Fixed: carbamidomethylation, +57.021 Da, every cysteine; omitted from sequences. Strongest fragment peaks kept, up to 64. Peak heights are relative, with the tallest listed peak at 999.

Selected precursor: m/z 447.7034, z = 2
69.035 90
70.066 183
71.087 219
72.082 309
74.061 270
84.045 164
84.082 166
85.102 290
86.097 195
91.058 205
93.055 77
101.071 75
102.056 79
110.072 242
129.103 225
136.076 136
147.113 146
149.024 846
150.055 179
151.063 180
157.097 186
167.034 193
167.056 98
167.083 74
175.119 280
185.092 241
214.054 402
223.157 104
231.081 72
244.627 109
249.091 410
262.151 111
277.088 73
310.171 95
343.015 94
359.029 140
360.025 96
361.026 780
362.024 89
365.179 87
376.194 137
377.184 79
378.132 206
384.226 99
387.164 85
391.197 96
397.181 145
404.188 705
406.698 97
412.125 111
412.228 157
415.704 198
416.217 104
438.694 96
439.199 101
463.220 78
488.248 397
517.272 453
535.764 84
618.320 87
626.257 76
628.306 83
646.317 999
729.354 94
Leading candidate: TM(ox)EIGGDR
How sure: firm, 99%
Modifications: oxidation on M2 | Formula: C34H59N11O15S | Monoisotopic mass: 893.3913 Da | Bond coverage: 5 of 7 | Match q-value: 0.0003 | Neutral mass: 893.392 Da
Peak assignments: 74.061 -> a1, 84.045 -> imm E-H2O, 86.097 -> imm L/I, 102.056 -> imm E, 175.119 -> y1, 185.092 -> b2-CH4SO, 231.081 -> b2-H2O, 249.091 -> b2, 365.179 -> y7-CH4SO^2+, 378.132 -> b3, 387.164 -> y4-NH3, 397.181 -> y7^2+, 404.188 -> y4, 415.704 -> p-CH4SO^2+, 438.694 -> p-H2O^2+, 439.199 -> p-H2O^2+ M+1, 517.272 -> y5, 628.306 -> y6-H2O, 646.317 -> y6, 729.354 -> y7-CH4SO

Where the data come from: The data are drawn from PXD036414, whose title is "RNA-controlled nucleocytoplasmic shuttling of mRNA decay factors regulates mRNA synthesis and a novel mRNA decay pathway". Taxon: Saccharomyces cerevisiae. The study asks how nucleocytoplasmic shuttling of the yeast mRNA decay factor Xrn1, imported by the karyopherin Kap120 through two nuclear localization sequences, controls mRNA synthesis and decay. Proteomics runs profile the interactome of FLAG-tagged Xrn1 purified from yeast. Sample conditions: treatment: anti-FLAG pull-down (bait Xrn1-FLAG); extract: SDS-PAGE in-gel tryptic digest. Cleavage enzyme: trypsin. Tandem mass spectra were obtained on Q Exactive by means of HCD fragmentation.